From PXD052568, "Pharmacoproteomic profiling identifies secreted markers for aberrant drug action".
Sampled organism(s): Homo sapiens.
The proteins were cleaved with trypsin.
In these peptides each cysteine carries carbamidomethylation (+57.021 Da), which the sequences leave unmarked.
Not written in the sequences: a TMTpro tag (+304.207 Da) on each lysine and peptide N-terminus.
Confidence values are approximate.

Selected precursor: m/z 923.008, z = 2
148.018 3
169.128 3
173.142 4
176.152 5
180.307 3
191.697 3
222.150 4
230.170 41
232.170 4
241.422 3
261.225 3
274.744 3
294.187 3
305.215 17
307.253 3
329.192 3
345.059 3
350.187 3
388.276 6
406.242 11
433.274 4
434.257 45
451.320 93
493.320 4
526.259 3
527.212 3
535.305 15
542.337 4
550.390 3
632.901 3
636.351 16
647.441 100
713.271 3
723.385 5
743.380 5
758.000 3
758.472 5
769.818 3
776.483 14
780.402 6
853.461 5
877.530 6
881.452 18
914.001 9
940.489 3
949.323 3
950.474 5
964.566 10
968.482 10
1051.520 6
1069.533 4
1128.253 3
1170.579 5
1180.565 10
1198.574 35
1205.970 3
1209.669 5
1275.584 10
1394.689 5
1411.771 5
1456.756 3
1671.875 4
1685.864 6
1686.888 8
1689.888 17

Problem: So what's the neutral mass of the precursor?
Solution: With 1.00728 as the proton mass, (m/z − 1.00728) × 2 = 1844.001 Da.

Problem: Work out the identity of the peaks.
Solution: cleaved tag at 305.215; b1 at 434.257; y1 at 451.320; b2 at 535.305; y2 at 550.390; b3 at 636.351; y3 at 647.441; b4 at 723.385; y4-18 at 758.472; y4 at 776.483; b5 at 780.402; a6 at 853.461; y5 at 877.530; b6 at 881.452; precursor-18^2 at 914.001; a7 at 940.489; b7-18 at 950.474; y6 at 964.566; b7 at 968.482; b8-18 at 1051.520; b8 at 1069.533; a9 at 1170.579; b9-18 at 1180.565; b9 at 1198.574; y9 at 1209.669; b11 at 1394.689; y11 at 1411.771

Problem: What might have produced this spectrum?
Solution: ETTSGTSTEPVK
ID confidence: secure

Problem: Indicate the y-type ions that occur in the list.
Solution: y1, y2, y3, y4, y5, y6, y9 and y11.